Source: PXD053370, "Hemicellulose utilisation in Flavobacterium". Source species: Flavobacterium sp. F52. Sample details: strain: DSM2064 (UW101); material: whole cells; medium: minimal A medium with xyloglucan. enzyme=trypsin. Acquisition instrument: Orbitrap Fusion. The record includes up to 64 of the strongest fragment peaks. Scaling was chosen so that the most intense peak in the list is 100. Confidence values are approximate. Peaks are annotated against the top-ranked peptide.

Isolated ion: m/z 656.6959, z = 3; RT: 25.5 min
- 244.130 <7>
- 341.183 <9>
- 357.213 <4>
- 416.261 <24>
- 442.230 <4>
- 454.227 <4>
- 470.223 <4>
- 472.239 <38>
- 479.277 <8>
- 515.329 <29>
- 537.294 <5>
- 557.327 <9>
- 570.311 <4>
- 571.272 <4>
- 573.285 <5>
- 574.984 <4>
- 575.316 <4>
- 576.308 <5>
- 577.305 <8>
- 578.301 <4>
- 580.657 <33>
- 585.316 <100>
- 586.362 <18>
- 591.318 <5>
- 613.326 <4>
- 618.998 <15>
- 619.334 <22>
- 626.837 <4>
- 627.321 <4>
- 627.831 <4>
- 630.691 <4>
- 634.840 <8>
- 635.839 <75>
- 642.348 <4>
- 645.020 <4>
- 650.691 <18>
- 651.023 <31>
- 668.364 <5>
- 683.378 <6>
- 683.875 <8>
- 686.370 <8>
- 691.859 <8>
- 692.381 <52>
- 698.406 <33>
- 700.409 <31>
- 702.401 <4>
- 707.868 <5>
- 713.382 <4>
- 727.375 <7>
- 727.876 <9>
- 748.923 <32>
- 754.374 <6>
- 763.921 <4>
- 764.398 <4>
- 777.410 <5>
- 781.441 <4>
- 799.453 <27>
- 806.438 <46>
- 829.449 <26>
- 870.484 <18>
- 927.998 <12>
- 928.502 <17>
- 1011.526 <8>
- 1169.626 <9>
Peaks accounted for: y4+ (416.261), y5+ (515.329), y6+ (586.362), y7+ (700.409), y8+ (829.449), y9++ (479.277), y11+ (1169.626), y12++ (635.839), y13++ (692.381), y14++ (748.923), y15++ (806.438), y16++ (870.484), y16+++ (580.657), y17++ (927.998), y17+++ (618.998), b3+ (357.213), b4+ (472.239), b5+ (585.316), b6+ (698.406), b7+ (799.453), b9+ (1011.526), b10++ (570.311), b11++ (634.840), b12++ (691.859), b13++ (727.375), y7-NH3+ (683.378), y11-H2O++ (576.308), y12-H2O++ (626.837), y12-NH3++ (627.321), y13-NH3++ (683.875), b4-H2O+ (454.227), b7-H2O+ (781.441), a5+ (557.327), prec-H2O+++ (650.691), prec-NH3+++ (651.023), internal DK (244.130), internal PDK (341.183), internal TPDK (442.230), internal PDKE (470.223), y17+++ isotope (619.334), b13++ isotope (727.876), y17++ isotope (928.502)
Interpretation: LDKDIITPDKENAVALGR, probability 99%
Precursor error: -1.5 ppm
Explained intensity: 89%
Bond coverage: 13 of 17
Order not fixed by the main ion series: P8-D9, A15-R18